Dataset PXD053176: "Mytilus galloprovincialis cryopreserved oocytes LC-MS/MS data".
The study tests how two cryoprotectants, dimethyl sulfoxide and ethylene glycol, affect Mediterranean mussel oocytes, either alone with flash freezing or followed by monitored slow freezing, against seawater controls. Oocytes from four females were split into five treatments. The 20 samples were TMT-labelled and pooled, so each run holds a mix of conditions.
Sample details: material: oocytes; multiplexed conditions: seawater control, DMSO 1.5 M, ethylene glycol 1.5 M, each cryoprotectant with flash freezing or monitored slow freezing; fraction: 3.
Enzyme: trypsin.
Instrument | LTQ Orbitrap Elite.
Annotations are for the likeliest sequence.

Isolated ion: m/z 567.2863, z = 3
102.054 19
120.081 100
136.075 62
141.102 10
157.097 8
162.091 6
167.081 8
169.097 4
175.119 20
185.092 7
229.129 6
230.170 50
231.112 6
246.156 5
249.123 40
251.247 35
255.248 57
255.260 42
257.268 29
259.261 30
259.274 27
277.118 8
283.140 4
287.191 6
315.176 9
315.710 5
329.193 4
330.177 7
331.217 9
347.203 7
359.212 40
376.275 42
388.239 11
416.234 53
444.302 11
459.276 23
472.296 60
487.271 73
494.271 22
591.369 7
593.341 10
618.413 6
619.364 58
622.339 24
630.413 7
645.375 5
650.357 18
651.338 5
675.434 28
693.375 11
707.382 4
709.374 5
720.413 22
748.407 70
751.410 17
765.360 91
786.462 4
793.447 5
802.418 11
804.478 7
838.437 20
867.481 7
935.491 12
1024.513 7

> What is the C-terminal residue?
Arginine (R)

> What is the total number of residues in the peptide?
A total of 14 residues.

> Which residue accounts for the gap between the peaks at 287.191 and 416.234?
Here the gap is 129.043, a match for glutamate (E) with its residue mass of 129.043.

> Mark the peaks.
175.12 (y1) | 246.16 (y2) | 347.20 (y3) | 494.27 (y4) | 593.34 (y5) | 650.36 (y6) | 751.41 (y7) | 838.44 (y8) | 935.49 (y9) | 287.19 (b1) | 416.23 (b2) | 487.27 (b3) | 765.36 (b5) | 229.13 (y2-NH3) | 329.19 (y3-H2O) | 330.18 (y3-NH3) | 388.24 (a2) | 459.28 (a3) | 102.05 (Imm-E) | 120.08 (Imm-F) | 136.08 (Imm-Y) | 230.17 (whole tag)

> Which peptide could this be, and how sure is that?
(tmt)-GEAYDPSTGVFTAR - secure

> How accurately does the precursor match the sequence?
The mass error is -2.7 ppm, as the calculated m/z is 567.2878.

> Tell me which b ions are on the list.
b1, b2, b3 and b5.

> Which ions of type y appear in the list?
y1, y2, y3, y4, y5, y6, y7, y8 and y9.